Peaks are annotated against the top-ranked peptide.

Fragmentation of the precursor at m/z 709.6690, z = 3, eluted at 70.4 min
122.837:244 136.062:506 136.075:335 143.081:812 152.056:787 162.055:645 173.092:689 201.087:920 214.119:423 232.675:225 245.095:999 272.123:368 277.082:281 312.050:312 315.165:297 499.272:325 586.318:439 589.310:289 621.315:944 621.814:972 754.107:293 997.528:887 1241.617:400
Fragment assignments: 586.32 is y6+; 997.53 is y10+; 499.27 is y10++; 1241.62 is y12+; 621.32 is y12++; 143.08 is b2+; 214.12 is b3+; 589.31 is y12-CH4SO++; 272.12 is int(AAE); 315.17 is int(DAK); 621.81 is y12++ iso1
Putative peptide: AAAEAEEDVPM(ox)PDAKPAAAEK [90%]
Elemental formula: C89H143N23O35S
Theoretical neutral mass: 2125.9838 Da
Precursor error: +0.7 ppm
Cleavages seen: 5 of 20
Protein: Heat shock protein (Sti1), putative (AFUA_7G01860, Q4WAM8)
Location: 214-234
Measured neutral mass: 2125.985 Da

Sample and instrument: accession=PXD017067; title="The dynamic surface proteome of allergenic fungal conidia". Conditions of this sample: strain: CEA10; material: resting conidia. The peptides result from digestion with trypsin. The spectra were recorded on Q Exactive.